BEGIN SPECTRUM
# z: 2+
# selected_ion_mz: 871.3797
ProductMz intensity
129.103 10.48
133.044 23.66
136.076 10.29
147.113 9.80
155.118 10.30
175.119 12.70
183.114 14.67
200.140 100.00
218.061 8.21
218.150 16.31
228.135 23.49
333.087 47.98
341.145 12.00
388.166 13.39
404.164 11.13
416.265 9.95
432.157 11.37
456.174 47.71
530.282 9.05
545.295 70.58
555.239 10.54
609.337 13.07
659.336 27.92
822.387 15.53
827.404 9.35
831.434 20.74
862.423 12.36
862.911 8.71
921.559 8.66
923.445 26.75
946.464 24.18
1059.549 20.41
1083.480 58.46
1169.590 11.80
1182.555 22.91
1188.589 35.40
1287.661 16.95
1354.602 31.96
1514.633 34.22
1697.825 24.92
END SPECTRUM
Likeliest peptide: NIC(+57.02)GDVC(+57.02)TYNPTEAK [confident]
Elemental formula: C71H112N20O27S2
Monoisotopic mass: 1740.7447 Da
Precursor error: +0.1 ppm
Bonds covered: 9 of 14
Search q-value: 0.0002
Source protein: Oligopeptide-binding protein OppA (oppA2, A0ABY3YZP0)
Protein positions: 354-368
Order taken from the database: N1-I2, G4-D5, T8-Y9, P11-E13
Annotated peaks: 129.10: y1-H2O, 133.04: imm C(cam), 136.08: imm Y, 147.11: y1, 200.14: a2, 218.06: internal C(+57.02)G, 218.15: y2, 228.14: b2, 333.09: internal C(+57.02)GD, 388.17: b3, 432.16: internal C(+57.02)GDV, 545.30: y5, 659.34: y6, 923.45: y8, 1083.48: y9, 1182.56: y10, 1354.60: y12, 1514.63: y13

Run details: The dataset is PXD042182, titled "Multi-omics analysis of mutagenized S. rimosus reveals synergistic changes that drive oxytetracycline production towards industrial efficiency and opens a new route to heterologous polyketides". This one is from Streptomyces rimosus subsp. rimosus. Recorded for this sample: material: cells. The sample was digested using trypsin. Instrument for these spectra: Q Exactive HF. Fragments with a clear isotope pattern were recalculated as singly charged ions.